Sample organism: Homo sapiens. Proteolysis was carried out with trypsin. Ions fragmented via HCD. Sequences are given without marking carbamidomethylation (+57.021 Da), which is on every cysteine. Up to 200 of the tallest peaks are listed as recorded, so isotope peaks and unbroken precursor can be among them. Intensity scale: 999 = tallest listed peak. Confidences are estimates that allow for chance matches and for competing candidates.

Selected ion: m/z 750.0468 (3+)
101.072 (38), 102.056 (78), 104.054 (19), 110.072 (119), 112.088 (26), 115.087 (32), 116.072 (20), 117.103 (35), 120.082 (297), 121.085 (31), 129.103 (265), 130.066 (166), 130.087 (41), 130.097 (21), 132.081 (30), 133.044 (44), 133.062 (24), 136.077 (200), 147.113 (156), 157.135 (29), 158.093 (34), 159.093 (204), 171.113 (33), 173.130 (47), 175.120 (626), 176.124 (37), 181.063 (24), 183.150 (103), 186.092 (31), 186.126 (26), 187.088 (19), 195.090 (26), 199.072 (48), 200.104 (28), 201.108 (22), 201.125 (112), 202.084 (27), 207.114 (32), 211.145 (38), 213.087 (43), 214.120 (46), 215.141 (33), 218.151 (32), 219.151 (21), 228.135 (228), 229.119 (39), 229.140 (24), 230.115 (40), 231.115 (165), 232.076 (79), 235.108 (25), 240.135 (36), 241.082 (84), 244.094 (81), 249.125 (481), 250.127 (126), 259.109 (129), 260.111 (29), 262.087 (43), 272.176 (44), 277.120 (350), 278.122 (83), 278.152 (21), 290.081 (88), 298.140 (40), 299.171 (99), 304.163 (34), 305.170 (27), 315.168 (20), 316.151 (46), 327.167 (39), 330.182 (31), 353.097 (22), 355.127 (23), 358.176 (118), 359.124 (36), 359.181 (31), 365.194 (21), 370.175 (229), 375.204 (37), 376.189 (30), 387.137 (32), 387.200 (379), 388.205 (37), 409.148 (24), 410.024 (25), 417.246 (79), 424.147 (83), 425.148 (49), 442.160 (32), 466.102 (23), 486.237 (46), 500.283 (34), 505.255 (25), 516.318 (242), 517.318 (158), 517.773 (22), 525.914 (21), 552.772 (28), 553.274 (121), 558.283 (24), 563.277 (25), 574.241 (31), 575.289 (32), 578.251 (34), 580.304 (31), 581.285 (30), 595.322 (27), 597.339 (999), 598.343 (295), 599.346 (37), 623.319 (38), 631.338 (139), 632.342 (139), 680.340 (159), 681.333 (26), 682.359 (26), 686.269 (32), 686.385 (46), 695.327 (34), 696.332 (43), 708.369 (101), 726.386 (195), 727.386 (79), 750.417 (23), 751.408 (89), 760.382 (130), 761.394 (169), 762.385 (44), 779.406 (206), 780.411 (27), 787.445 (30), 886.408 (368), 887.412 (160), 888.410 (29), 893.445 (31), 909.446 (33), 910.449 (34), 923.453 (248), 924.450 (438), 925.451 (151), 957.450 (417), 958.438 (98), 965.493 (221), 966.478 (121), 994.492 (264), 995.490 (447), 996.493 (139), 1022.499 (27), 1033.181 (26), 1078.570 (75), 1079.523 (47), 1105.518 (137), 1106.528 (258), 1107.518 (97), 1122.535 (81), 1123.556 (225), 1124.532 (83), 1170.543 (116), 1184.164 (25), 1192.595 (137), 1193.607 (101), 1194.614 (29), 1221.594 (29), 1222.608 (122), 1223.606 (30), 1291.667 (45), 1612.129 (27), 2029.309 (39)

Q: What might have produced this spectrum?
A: LSDVAHGVWIGGVACEPLPDR
ID confidence: 99%
Could also be: none

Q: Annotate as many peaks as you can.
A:
  597.339 y5
  175.120 y1
  957.450 y8
  387.200 y3
  886.408 y7
  598.343 y5 isotope
  370.175 y3-NH3
  228.135 IGG internal
  965.493 b9
  779.406 b8
  159.093 Imm-W
  726.386 y6
  761.394 b8-H2O
  887.412 y7 isotope
  680.340 b7
  1192.595 b12
  110.072 Imm-H
  1170.543 y11
  201.125 b2
  708.369 y6-H2O
  1193.607 b12 isotope
  299.171 y5 2+
  751.408 a8
  727.386 y6 isotope
  102.056 Imm-E
  1078.570 b10
  173.130 a2
  316.151 b3
  214.120 GGV internal
  1291.667 b13
  133.044 Imm-C(cam)
  298.140 b3-H2O
  623.319 b6
  176.124 y1 isotope
  388.205 y3 isotope
  599.346 y5 2nd isotope
  158.093 y1-NH3
  500.283 y4
  387.137 CEP internal
  580.304 y5-NH3
  888.410 y7 2nd isotope
  1194.614 b12 2nd isotope
  780.411 b8 isotope
  595.322 a6
  112.088 Imm-R-NH3
  229.140 IGG internal isotope
  365.194 VAHG internal

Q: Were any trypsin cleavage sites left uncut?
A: None were missed.

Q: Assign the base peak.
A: The m/z 597.339 peak is y5, meaning the last 5 residues (PLPDR), charge 1+.